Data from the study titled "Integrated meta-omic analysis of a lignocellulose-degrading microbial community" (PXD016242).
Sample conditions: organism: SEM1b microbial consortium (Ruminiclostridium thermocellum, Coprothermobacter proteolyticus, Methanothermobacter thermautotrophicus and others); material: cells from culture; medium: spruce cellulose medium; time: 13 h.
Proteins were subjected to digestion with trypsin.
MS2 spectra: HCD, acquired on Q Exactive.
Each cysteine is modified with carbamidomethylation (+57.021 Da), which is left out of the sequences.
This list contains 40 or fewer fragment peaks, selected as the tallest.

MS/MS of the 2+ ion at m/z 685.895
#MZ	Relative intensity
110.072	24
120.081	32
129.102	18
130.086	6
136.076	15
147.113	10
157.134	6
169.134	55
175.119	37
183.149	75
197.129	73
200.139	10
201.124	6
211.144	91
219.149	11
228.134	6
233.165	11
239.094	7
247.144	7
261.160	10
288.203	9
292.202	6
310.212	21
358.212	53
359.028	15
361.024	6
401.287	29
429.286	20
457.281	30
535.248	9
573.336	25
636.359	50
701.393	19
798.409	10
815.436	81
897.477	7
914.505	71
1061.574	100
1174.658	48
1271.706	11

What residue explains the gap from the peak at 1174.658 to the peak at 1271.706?
The distance between the peaks is 97.048, which fits the residue mass of proline (P), 97.053.

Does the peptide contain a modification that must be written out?
No modifications to list.

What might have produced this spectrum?
VPLFVNQGDIIR - 99%

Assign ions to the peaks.
120.081 Imm-F | 169.134 a2 | 175.119 y1 | 183.149 internal PL-CO | 197.129 b2 | 211.144 internal PL | 219.149 internal FV-CO | 233.165 internal LF-CO | 247.144 internal FV | 261.160 internal LF | 288.203 y2 | 292.202 b3-H2O | 310.212 b3 | 358.212 internal PLF | 401.287 y3 | 429.286 a4 | 457.281 b4 | 573.336 y5 | 636.359 y11++ | 701.393 y6 | 798.409 y7-NH3 | 815.436 y7 | 897.477 y8-NH3 | 914.505 y8 | 1061.574 y9 | 1174.658 y10 | 1271.706 y11

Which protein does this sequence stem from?
Elongation factor P (efp, L7VLG2, Thermoclostridium stercorarium), residues 162 to 173.

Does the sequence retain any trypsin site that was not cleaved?
None present.

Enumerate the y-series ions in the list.
y1, y2, y3, y5, y6, y7, y8, y9, y10 and y11.